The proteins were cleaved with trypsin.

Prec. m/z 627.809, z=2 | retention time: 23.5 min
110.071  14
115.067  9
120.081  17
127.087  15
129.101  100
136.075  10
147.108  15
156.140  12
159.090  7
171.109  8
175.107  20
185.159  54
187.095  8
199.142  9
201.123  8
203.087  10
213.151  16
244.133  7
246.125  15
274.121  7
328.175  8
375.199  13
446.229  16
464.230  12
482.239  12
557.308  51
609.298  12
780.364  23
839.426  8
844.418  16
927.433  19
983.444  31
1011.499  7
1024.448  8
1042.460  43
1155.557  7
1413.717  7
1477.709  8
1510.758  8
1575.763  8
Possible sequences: {"VIDFGNYAGGNK": "99%"}
Theoretical neutral mass: 1253.6041 Da | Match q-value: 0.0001
Peak labels:
110.071  14 <?>
115.067  9 <?>
120.081  17 <imm F>
127.087  15 <?>
129.101  100 <y1-H2O>
136.075  10 <imm Y>
147.108  15 <?>
156.140  12 <?>
159.090  7 <?>
171.109  8 <?>
175.107  20 <?>
185.159  54 <?>
187.095  8 <?>
199.142  9 <?>
201.123  8 <?>
203.087  10 <?>
213.151  16 <?>
244.133  7 <?>
246.125  15 <?>
274.121  7 <?>
328.175  8 <?>
375.199  13 <y4>
446.229  16 <?>
464.230  12 <?>
482.239  12 <?>
557.308  51 <?>
609.298  12 <y6>
780.364  23 <y8>
839.426  8 <?>
844.418  16 <?>
927.433  19 <y9>
983.444  31 <?>
1011.499  7 <?>
1024.448  8 <y10-H2O>
1042.460  43 <y10>
1155.557  7 <?>
1413.717  7 <?>
1477.709  8 <?>
1510.758  8 <?>
1575.763  8 <?>